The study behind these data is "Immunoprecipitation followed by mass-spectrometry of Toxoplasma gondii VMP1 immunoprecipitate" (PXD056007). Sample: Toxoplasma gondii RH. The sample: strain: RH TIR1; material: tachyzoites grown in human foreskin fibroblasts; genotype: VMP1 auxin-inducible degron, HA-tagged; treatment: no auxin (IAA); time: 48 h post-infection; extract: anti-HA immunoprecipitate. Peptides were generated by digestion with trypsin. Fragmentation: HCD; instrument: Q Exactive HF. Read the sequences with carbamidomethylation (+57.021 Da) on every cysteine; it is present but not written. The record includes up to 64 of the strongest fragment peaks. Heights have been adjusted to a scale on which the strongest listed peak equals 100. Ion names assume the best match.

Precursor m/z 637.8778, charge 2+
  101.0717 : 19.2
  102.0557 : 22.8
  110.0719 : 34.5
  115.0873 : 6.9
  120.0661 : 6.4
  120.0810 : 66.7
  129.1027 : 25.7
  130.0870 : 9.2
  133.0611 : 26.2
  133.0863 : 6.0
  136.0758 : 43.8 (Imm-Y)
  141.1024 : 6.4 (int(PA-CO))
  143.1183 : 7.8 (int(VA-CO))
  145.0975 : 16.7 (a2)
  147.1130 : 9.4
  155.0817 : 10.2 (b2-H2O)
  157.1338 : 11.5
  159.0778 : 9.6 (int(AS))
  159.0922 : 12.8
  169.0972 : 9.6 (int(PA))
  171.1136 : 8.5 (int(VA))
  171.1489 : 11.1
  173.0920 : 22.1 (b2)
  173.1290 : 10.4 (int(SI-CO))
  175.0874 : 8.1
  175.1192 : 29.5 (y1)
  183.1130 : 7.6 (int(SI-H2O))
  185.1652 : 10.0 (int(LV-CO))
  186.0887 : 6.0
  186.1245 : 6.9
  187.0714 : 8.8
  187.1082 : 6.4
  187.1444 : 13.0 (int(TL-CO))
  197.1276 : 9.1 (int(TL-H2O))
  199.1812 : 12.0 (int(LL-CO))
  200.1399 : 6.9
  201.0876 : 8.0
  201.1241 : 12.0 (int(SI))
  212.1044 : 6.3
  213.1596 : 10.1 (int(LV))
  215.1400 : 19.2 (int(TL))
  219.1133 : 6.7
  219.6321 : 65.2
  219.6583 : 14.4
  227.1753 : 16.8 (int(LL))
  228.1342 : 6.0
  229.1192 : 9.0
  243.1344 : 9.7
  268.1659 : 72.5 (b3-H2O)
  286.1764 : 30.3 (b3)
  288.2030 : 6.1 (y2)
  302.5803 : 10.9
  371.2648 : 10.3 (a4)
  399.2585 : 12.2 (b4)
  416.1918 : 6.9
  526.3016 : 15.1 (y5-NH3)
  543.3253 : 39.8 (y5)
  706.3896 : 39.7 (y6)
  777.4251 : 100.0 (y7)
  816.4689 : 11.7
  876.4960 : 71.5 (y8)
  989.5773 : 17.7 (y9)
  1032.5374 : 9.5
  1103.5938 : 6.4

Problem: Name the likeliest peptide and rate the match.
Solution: ATLLVAYPASIR
How sure: confident, 99%

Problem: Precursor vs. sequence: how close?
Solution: The mass error is +1.3 ppm, as the calculated m/z is 637.8770.

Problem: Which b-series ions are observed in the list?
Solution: b2, b3 and b4.

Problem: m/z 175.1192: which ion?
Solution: m/z: 175.1192 | Ion: y1 | Description: the last residue (R), charge 1+

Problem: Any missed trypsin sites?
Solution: Zero.